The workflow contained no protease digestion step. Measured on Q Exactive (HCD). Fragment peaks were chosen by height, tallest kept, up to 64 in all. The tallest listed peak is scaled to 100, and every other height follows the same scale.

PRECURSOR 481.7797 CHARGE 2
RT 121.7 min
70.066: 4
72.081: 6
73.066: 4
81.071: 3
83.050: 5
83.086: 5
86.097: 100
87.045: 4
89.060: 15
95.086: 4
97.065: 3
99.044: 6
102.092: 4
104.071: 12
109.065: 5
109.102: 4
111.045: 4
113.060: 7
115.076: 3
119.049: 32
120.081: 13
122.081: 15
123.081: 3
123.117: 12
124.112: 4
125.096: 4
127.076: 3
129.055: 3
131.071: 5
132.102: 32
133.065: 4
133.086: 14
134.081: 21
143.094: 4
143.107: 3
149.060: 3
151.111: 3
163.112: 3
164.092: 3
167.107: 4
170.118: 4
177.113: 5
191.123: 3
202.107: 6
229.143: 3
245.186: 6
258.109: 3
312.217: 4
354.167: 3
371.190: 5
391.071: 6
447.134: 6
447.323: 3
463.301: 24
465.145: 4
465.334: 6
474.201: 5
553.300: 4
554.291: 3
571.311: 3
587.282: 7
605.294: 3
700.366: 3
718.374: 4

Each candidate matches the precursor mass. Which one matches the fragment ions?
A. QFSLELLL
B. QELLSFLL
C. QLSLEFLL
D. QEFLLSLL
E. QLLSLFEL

(B)
Matched b and y ions per candidate: 4 for A, 6 for B, 4 for C, 4 for D and 1 for E.

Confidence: fairly confident, 95%
Peak identities:
86.10  Imm-L/I
120.08  Imm-F
132.10  y1
245.19  y2
258.11  b2
354.17  b3-NH3
371.19  b3
553.30  b5-H2O
554.29  b5-NH3
571.31  b5
700.37  b6-H2O
718.37  b6